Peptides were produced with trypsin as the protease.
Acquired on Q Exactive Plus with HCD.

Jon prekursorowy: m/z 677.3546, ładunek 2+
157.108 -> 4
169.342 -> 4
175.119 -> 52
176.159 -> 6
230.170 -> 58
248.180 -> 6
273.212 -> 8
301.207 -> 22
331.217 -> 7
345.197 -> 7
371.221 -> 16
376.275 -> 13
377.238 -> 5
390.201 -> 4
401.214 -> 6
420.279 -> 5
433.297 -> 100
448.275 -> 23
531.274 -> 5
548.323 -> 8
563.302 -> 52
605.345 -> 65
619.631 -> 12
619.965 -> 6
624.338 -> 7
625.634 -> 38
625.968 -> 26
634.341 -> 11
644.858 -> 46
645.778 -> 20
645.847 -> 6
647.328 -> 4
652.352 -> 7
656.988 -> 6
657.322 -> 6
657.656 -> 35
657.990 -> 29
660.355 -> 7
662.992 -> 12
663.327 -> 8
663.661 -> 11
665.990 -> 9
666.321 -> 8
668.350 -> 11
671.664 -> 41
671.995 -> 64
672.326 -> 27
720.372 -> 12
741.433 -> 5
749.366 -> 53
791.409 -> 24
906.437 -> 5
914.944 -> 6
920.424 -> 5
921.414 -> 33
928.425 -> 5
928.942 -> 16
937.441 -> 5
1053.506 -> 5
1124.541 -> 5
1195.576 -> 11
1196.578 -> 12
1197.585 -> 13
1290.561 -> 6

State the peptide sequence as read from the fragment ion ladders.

With m/z 677.3546 and charge 2+, the precursor has a neutral mass of 1352.695 Da.

Starting from water plus a proton (19.018), the y series reads from the C-terminus:
y1 376.275: +357.257 = K(+229.16)
y2 433.297: +57.022 = G
y3 548.323: +115.026 = D
y4 605.345: +57.022 = G
y5 720.372: +115.027 = possibly D
y6 791.409: +71.037 = A
y7 906.437: +115.028 = D
y8 1053.506: +147.069 = F
From the last y ion to the whole peptide (MH+): 300.20 = A with the terminal +229.16

Beginning at a proton (1.007), read the b ions from the N-terminus:
b1 301.207: +300.200 = A with the terminal +229.16
b2 448.275: +147.068 = F
b3 563.302: +115.027 = D
b4 634.341: +71.039 = A
b5 749.366: +115.025 = possibly D
b7 921.414: +172.048 = a gap that fits D + G (order open)
The gap from the last b ion to the whole peptide (MH+, less water) is 414.28, which corresponds to a gap that fits G + K(+229.16) (order open)

These steps get as far as [TMT6plex]-AFDA[115.025 Da]GDGK[TMT6plex], leaving the gaps open.

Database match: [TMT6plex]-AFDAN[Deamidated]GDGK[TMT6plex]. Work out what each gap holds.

115.025 Da is N[Deamidated], whose residues add up to 115.027.
Whole peptide: calculated 1352.698 Da, measured 1352.695.

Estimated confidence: 99%
Matched peaks: 433.297 y2, 605.345 y4, 230.170 tag ion, 749.366 b5, 563.302 b3, 921.414 b7, 791.409 y6, 448.275 b2, 301.207 b1, 376.275 y1, 720.372 y5, 668.350 parent-H2O++, 634.341 b4, 273.212 a1, 548.323 y3, 1053.506 y8, 420.279 a2, 906.437 y7